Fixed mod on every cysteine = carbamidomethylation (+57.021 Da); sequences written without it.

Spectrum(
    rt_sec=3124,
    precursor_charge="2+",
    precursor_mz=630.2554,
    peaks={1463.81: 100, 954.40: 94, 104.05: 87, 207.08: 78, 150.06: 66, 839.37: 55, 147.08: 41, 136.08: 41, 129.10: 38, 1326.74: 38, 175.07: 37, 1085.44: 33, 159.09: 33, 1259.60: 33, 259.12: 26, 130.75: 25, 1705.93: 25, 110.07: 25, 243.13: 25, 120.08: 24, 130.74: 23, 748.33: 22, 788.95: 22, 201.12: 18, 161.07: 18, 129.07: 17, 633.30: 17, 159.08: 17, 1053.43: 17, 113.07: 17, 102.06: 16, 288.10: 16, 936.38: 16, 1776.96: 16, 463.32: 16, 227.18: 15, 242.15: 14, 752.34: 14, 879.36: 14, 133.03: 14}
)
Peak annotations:
104.05 → immonium M
147.08 → a2
150.06 → y1
159.09 → immonium W
175.07 → b2
207.08 → y2
288.10 → b3-H2O
752.34 → y7
839.37 → y8
936.38 → y9-H2O
954.40 → y9
1053.43 → b10
1085.44 → y10
Top hit: SSMDSKSSGWGM
Match confidence: 99%
Next best: none in contention
PTMs: none
Molecular formula: C50H78N14O20S2
Monoisotopic mass: 1258.4958 Da
Error: +0.3 ppm
Bond coverage: 6 of 11
Source protein: TAR DNA-binding protein 43 (TARDBP, Q13148)
Residues: 403-414
Organism: Homo sapiens
Observed mass: 1258.496 Da
Residues the ladder does not order: K6-W10

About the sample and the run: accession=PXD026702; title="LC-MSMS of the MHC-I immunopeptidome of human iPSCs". This one is from Homo sapiens. Experimental condition: strain: Fibro-iPSC; material: cells; treatment: untreated; extract: MHC class I immunoprecipitation (W6/32). Protease digestion: not performed. Recorded on Q Exactive HF.